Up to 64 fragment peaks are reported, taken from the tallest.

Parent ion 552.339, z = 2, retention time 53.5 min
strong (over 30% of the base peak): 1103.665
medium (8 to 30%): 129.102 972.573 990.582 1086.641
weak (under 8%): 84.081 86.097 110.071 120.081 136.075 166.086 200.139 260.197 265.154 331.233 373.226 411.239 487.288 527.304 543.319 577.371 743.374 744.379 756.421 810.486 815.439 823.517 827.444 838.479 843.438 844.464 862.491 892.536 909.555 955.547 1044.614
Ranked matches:
#1 RVRDFVAKL, 0.99
PTMs: none | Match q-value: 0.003 | From protein: Sortilin (SORT1, Q99523) | Protein positions: 88-96 | Organism: Homo sapiens | Neutral mass: 1102.663 Da | Residues whose order the peaks leave open: R1-D4, F5-V6
Fragment ions: 260.197 y2 +KL; 331.233 y3 +A; 577.371 y5 +FV; 527.304 b4; 972.573 b8; 756.421 b6-NH3; 827.444 b7-NH3; 955.547 b8-NH3; 1103.665 p; 84.081 imm K-NH3; 86.097 imm L/I; 120.081 imm F

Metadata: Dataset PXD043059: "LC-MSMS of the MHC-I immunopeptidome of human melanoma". Sampled organism(s): Homo sapiens. Sample details: extract: MHC class I immunoprecipitated peptides. No protease step here; the peptides were measured undigested. Source instrument: orbitrap.